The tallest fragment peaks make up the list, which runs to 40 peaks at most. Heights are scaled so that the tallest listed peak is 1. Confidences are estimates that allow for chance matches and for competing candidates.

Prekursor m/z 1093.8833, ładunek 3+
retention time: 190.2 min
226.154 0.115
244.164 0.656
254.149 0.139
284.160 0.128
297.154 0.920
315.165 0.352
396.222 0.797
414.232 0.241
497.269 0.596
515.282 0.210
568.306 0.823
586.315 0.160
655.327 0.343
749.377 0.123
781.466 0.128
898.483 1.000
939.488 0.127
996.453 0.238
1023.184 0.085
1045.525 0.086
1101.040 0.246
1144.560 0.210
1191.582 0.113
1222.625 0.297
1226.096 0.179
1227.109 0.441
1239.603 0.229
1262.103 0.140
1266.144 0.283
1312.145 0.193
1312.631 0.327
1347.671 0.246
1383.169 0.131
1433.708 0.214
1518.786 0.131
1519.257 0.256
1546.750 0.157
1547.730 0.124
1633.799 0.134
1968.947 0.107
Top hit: [+43.0058]-GITVTAYSPLGSPDRPWAKPEDPSLLEDPK
Conf.: 90%
Chemical formula: C147H227N37O48
Calculated mass: 3278.6459 Da
Error: -5.4 ppm
Observed mass: 3278.628 Da
Matched peaks: 226.15 is y2-H2O, 244.16 is y2, 297.15 is b3-H2O, 315.17 is b3, 396.22 is b4-H2O, 414.23 is b4, 497.27 is b5-H2O, 515.28 is b5, 568.31 is b6-H2O, 586.32 is b6, 655.33 is int. PSLLED, 749.38 is b7, 898.48 is y8, 939.49 is y16++, 1045.53 is y18++, 1191.58 is b22++, 1222.63 is y22++, 1239.60 is y11, 1266.14 is y23++, 1347.67 is y24++, 1433.71 is y26++

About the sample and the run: The specimen is from Homo sapiens. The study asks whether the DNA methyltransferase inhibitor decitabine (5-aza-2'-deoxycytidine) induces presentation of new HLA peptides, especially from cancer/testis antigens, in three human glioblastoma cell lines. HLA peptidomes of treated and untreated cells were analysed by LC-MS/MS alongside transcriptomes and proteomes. Experimental condition: material: glioblastoma cell line cells. Dissociation method: HCD.